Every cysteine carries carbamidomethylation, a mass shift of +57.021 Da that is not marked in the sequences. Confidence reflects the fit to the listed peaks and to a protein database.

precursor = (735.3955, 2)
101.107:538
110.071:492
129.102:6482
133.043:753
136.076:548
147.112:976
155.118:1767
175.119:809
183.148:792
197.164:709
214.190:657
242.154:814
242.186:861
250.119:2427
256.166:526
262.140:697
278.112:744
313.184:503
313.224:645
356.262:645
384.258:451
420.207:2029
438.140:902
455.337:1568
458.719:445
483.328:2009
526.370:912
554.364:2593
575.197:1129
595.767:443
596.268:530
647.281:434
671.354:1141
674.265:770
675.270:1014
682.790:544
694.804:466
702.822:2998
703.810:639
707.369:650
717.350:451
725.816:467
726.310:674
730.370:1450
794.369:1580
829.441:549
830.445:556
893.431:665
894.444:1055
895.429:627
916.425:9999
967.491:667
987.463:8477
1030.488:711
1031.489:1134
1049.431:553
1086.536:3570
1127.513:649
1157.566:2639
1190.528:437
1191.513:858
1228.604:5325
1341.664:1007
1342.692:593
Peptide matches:
  KIAAVAPSEQHYR, 99%
Modified residues: none
Formula: C65H104N20O19
Theoretical neutral mass: 1468.7787 Da
Precursor error: -1.5 ppm
Matched intensity: 50%
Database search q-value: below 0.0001
Precursor neutral mass: 1468.776 Da
Order not shown by the fragments: P7-Y12
Ions assigned:
101.11 a1
110.07 imm(H)
136.08 imm(Y)
175.12 y1
214.19 a2
242.19 b2
256.17 int(IAA)
313.22 b3
384.26 b4
455.34 a5
458.72 y7++
483.33 b5
526.37 a6
554.36 b6
671.35 y12++
916.43 y7
987.46 y8
1086.54 y9
1157.57 y10
1228.60 y11
Likely also present: NYCHVGM[+15.9949]AVGTDK (2+), giving y1 147.11, y2 262.14, b2 278.11, y4 420.21, b3 438.14, y8 794.37, y11 1190.53

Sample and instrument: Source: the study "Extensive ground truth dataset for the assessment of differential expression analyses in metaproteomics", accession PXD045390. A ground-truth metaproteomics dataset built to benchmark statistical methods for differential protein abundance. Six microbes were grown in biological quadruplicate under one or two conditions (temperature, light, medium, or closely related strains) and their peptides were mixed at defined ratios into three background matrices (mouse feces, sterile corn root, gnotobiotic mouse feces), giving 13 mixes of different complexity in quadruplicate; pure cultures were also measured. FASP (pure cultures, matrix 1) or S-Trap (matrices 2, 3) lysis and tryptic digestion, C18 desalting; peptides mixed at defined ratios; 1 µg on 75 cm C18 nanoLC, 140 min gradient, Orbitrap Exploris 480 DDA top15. Proteolytic enzyme: trypsin. Acquisition details: instrument Orbitrap Exploris 480, fragmentation HCD.